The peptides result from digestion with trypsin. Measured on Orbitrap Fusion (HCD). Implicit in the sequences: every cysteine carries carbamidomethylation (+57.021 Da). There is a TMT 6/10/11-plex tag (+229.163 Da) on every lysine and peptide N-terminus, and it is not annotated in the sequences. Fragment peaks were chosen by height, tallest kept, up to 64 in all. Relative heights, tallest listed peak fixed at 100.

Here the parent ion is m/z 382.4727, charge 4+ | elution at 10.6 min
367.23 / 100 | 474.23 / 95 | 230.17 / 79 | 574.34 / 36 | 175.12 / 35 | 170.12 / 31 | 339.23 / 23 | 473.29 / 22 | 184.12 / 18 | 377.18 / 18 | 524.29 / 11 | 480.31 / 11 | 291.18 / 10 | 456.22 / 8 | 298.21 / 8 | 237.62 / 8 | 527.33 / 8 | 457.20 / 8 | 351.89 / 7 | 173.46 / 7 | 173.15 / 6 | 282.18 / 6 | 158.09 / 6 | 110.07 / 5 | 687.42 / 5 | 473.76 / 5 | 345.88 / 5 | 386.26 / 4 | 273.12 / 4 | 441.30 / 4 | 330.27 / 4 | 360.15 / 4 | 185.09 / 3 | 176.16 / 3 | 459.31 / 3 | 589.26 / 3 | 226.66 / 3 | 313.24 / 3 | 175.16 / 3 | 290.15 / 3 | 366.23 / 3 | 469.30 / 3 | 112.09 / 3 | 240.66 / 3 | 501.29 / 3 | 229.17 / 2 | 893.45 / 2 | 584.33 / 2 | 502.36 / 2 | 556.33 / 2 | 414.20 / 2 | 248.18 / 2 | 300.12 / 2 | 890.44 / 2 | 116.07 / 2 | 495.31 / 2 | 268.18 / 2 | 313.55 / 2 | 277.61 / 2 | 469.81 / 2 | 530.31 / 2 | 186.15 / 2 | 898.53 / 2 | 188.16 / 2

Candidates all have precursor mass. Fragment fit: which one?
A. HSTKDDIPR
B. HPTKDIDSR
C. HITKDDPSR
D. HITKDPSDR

The answer is HITKDPSDR, option D. Tally of matched b and y ions: 3 for A, 4 for B, 15 for C and 17 for D.

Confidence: 0.99
Peak assignments:
110.07  immonium H
112.09  immonium R-17
158.09  y1-17
175.12  y1
184.12  b1^2
185.09  internal PS
230.17  cleaved tag
237.62  y4^2
240.66  b2^2
273.12  y2-17
282.18  b3-18^2
290.15  y2
291.18  b3^2
300.12  internal DPS
313.55  b4^3
339.23  a1
351.89  b5^3
360.15  y3-17
367.23  b1
377.18  y3
441.30  internal TK-18
456.22  y4-18
457.20  y4-17
459.31  internal TK
469.81  b4^2
473.29  internal KD
473.76  y6^2
474.23  y4
480.31  b2
524.29  y7^2
527.33  b5^2
556.33  internal TKD-18
574.34  internal TKD
589.26  y5
687.42  internal ITKD